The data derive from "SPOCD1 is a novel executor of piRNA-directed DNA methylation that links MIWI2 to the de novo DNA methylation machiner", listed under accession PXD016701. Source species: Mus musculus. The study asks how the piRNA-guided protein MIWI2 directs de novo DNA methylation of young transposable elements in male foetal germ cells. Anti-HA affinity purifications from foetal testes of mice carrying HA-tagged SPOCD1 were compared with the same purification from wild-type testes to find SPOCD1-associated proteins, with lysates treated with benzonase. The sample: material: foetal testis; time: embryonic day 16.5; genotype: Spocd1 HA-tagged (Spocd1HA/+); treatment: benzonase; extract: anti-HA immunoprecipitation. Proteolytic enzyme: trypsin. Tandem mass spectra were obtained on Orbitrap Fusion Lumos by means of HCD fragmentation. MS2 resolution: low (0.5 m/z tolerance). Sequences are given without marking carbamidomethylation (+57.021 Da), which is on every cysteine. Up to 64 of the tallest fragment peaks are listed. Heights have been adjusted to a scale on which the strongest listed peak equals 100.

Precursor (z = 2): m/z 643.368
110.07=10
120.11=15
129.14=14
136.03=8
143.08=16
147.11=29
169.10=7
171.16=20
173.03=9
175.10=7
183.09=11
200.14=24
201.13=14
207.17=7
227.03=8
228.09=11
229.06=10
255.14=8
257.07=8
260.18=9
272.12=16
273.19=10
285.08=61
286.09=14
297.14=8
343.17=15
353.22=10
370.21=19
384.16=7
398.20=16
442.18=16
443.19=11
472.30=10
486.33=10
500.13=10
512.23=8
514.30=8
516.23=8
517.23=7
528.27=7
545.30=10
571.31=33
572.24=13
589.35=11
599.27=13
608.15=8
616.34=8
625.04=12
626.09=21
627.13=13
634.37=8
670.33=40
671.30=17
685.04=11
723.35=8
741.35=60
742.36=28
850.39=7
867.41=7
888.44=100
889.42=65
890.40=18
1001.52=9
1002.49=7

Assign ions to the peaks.
175.10 (y1) | 272.12 (y2) | 343.17 (y3) | 442.18 (y4) | 571.31 (y5) | 670.33 (y6) | 741.35 (y7) | 888.44 (y8) | 1001.52 (y9) | 171.16 (b2) | 285.08 (b3) | 398.20 (b4) | 545.30 (b5) | 616.34 (b6) | 255.14 (y2-NH3) | 723.35 (y7-H2O) | 528.27 (b5-NH3) | 599.27 (b6-NH3) | 143.08 (a2) | 257.07 (a3) | 370.21 (a4) | 634.37 (prec-H2O^2+) | 120.11 (immonium F) | 572.24 (y5 isotope) | 671.30 (y6 isotope) | 742.36 (y7 isotope) | 889.42 (y8 isotope) | 1002.49 (y9 isotope)

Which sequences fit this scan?
GLNIFAVEVAPR
ID confidence: 0.99
Other contenders: none

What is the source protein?
EF-hand calcium-binding domain-containing protein 7 (Efcab7, Q8VDY4), residues 590 to 601.

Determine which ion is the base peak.
Peak m/z 888.44 -> y8: the last 8 residues (FAVEVAPR), charge 1+.